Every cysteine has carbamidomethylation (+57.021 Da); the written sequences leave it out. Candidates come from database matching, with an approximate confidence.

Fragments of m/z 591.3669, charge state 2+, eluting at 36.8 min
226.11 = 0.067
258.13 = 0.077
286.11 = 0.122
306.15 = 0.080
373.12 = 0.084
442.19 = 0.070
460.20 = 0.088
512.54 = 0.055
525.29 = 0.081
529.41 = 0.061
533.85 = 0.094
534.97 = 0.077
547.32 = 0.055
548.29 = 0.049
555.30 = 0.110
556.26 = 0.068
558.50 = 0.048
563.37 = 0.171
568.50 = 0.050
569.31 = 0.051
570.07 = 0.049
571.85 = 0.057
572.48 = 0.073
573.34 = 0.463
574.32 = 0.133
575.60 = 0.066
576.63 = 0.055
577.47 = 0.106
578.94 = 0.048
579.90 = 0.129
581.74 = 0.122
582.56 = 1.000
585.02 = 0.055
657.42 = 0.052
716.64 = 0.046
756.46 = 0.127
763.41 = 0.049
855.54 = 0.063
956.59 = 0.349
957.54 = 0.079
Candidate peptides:
1) PQTVVQVLAVK 99%
Modified residues: none
Molecular formula: C54H96N14O15
Calculated mass: 1180.7180 Da
Bonds covered: 5 of 10
Neutral mass: 1180.719 Da
Specificity: one end was not made by the enzyme
Order taken from the database: P1-Q2, V7-K11
Annotated peaks: 226.11 [b2] | 525.29 [b5] | 529.41 [y5] | 533.85 [y10-H2O++] | 582.56 [parent-H2O++] | 657.42 [y6] | 756.46 [y7] | 855.54 [y8] | 956.59 [y9] | 957.54 [y9 isotope]

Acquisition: Recorded for this sample: run type: standard; material: synthetic tryptic peptide pool. Mass spectrometer Orbitrap Fusion ETD, fragmentation CID. Low-resolution MS/MS; allow 0.5 m/z on fragment masses. These are synthetic peptides, not a digest.